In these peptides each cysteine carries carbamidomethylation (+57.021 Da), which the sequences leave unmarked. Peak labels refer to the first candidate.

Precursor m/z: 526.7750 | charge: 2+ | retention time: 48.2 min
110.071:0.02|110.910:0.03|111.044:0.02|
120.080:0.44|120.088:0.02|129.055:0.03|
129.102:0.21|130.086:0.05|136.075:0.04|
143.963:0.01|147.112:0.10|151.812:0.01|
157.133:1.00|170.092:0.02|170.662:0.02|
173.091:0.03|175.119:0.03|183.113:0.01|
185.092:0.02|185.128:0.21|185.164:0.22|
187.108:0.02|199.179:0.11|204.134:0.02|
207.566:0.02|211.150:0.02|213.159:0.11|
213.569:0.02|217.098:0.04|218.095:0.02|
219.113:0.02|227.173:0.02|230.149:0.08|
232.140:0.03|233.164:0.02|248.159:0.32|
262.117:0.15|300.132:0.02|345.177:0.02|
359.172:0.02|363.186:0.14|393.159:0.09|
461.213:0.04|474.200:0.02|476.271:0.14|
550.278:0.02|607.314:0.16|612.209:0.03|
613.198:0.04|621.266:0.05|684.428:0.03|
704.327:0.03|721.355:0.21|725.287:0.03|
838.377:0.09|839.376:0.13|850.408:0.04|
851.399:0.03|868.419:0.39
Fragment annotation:
157.133 → a2
120.080 → imm. F
868.419 → y7
248.159 → y2
185.128 → b2
129.102 → y1-H2O
721.355 → y6
607.314 → y5
262.117 → FN internal
476.271 → y4
363.186 → y3
147.112 → y1
393.159 → FNM internal
230.149 → y2-H2O
130.086 → y1-NH3
850.408 → y7-H2O
851.399 → y7-NH3
704.327 → y6-NH3
345.177 → y3-H2O
359.172 → NML internal
474.200 → NMLN(deam) internal
Top candidate: AIFNMLN(deam)TK
Reliability: 99%
Modified residues: deamidation on N7
Molecular formula: C47H77N11O14S
Theoretical neutral mass: 1051.5372 Da
Observed mass: 1051.535 Da

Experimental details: Organism: Homo sapiens. The fragmentation method was HCD.